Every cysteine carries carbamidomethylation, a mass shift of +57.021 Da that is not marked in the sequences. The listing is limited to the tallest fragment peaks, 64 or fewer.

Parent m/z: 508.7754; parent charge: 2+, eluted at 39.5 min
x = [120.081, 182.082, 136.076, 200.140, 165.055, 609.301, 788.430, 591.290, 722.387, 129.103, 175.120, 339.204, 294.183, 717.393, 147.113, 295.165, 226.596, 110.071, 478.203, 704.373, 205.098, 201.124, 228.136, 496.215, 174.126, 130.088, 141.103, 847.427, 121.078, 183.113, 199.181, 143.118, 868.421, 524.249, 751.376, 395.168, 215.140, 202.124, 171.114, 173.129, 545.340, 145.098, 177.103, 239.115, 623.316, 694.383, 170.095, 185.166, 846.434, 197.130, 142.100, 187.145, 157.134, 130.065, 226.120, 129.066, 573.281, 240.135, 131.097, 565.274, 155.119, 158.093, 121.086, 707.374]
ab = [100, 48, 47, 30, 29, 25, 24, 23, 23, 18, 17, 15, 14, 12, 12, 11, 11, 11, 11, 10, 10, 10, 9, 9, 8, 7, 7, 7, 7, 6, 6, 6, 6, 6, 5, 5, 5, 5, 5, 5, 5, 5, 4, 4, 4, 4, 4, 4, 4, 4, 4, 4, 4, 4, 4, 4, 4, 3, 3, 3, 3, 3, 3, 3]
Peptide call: EQHTLIIY (prob. 99%)
Mods: none
Monoisotopic mass: 1015.5338 Da
Share of listed intensity explained: 31%
Organism: Arabidopsis thaliana
Precursor neutral mass: 1015.536 Da
Termini: one end was not made by the enzyme
Order not shown by the fragments: E1-H3
Marked peaks: {"y(1)": 182.082, "y(2)": 295.165, "b(3)": 395.168, "b(4)": 496.215, "b(5)": 609.301, "b(6)": 722.387, "b(4)-H2O": 478.203, "b(5)-H2O": 591.290, "b(6)-H2O": 704.373, "imm. H": 110.071, "imm. Y": 136.076}

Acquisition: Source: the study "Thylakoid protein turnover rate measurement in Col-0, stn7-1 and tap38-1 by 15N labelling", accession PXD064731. The sample was sourced from Arabidopsis thaliana. The study asks how state transitions affect thylakoid protein turnover in Arabidopsis. In vivo 15N labelling was used to measure turnover rates in wild type Col-0 and in stn7-1 and tap38-1 knockout mutants, which are locked in State I and State II respectively. Only two wild-type runs, at labelling time points T0 and T1, are present here. Conditions of this sample: strain: Col-0; genotype: wild type; treatment: 15N metabolic labelling. The proteins were cleaved with trypsin. Acquired on Orbitrap Exploris 240 with HCD.